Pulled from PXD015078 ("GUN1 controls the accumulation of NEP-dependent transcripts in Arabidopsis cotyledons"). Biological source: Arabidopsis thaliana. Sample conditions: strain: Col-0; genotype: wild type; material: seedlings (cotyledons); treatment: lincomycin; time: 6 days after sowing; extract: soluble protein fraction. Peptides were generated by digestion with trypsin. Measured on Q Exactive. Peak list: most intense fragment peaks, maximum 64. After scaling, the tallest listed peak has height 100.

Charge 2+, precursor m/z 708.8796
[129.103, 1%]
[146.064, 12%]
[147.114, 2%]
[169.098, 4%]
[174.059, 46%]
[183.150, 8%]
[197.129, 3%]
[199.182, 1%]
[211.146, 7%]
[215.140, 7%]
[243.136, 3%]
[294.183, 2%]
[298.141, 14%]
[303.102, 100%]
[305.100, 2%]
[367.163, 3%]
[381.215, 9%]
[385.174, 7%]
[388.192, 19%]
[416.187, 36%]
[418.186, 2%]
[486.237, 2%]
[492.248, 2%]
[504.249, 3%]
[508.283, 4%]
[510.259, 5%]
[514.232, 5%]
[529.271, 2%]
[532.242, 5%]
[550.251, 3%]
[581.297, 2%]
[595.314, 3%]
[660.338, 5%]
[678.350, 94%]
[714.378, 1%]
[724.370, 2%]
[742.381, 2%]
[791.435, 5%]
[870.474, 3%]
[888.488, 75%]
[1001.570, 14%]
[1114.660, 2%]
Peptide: [+42.0106]-MEILPIPAESFK (confidence 99%)
Mods: acetylation on the N-terminus
Elemental formula: C66H105N13O19S
Calculated monoisotopic mass: 1415.7370 Da
Error: +5.4 ppm
Share of listed intensity explained: 95%
Backbone bonds with an ion: 11 of 11
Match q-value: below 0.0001
What each peak is:
[129.103, 1%] y(1)-H2O+
[146.064, 12%] a(1)+
[147.114, 2%] y(1)+
[169.098, 4%] internal-PA
[174.059, 46%] b(1)+
[183.150, 8%] internal-LP-CO
[197.129, 3%] ?
[199.182, 1%] ?
[211.146, 7%] internal-LP
[215.140, 7%] internal-EI-CO
[243.136, 3%] internal-EI
[294.183, 2%] y(2)+
[298.141, 14%] internal-PAE
[303.102, 100%] b(2)+
[305.100, 2%] ?
[367.163, 3%] ?
[381.215, 9%] y(3)+
[385.174, 7%] internal-PAES
[388.192, 19%] a(3)+
[416.187, 36%] b(3)+
[418.186, 2%] ?
[486.237, 2%] ?
[492.248, 2%] y(4)-H2O+
[504.249, 3%] ?
[508.283, 4%] internal-PIPAE
[510.259, 5%] y(4)+
[514.232, 5%] ?
[529.271, 2%] b(4)+
[532.242, 5%] internal-PAESF
[550.251, 3%] ?
[581.297, 2%] y(5)+
[595.314, 3%] internal-PIPAES
[660.338, 5%] y(6)-H2O+
[678.350, 94%] y(6)+
[714.378, 1%] ?
[724.370, 2%] ?
[742.381, 2%] ?
[791.435, 5%] y(7)+
[870.474, 3%] y(8)-H2O+
[888.488, 75%] y(8)+
[1001.570, 14%] y(9)+
[1114.660, 2%] y(10)+